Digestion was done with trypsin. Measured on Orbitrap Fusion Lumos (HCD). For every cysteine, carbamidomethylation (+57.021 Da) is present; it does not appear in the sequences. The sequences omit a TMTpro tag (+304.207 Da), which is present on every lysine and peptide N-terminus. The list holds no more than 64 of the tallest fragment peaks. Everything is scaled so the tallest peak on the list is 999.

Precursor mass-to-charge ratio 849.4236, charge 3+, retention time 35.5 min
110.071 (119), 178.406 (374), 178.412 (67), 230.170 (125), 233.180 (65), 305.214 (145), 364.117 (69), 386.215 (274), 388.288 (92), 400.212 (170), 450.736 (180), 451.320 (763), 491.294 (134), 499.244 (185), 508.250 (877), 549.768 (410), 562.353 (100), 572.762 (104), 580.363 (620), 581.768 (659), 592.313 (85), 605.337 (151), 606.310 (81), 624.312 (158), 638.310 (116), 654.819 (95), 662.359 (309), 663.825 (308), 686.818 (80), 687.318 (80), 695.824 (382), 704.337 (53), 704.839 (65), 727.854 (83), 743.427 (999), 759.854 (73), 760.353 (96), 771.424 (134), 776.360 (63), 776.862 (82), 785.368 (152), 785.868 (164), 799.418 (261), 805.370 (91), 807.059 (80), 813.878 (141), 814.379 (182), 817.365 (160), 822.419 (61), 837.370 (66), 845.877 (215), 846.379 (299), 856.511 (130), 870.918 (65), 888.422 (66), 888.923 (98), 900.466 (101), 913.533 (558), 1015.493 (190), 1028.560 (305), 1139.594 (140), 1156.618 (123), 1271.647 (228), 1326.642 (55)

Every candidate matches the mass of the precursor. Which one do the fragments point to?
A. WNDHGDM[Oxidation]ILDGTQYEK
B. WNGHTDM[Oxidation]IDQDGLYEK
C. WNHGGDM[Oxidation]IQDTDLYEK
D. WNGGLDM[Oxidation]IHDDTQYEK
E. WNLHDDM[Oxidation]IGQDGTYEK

Best fit: B

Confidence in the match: very strong
Peak labels: 451.320: y1, 580.363: y2, 743.427: y3, 856.511: y4, 913.533: y5, 1028.560: y6, 1156.618: y7, 1271.647: y8, 491.294: b1, 605.337: b2, 662.359: b3, 799.418: b4, 400.212: b4++, 900.466: b5, 450.736: b5++, 1015.493: b6, 508.250: b6++, 581.768: b7++, 638.310: b8++, 695.824: b9++, 759.854: b10++, 817.365: b11++, 845.877: b12++, 562.353: y2-H2O, 1139.594: y7-NH3, 499.244: b6-H2O++, 572.762: b7-H2O++, 1326.642: b9-CH4SO, 686.818: b9-H2O++, 837.370: b12-NH3++, 771.424: a4, 364.117: internal TDM[Oxidation], 110.071: imm(H), 305.214: tag ion, 687.318: b9-H2O++ iso1, 760.353: b10++ iso1, 846.379: b12++ iso1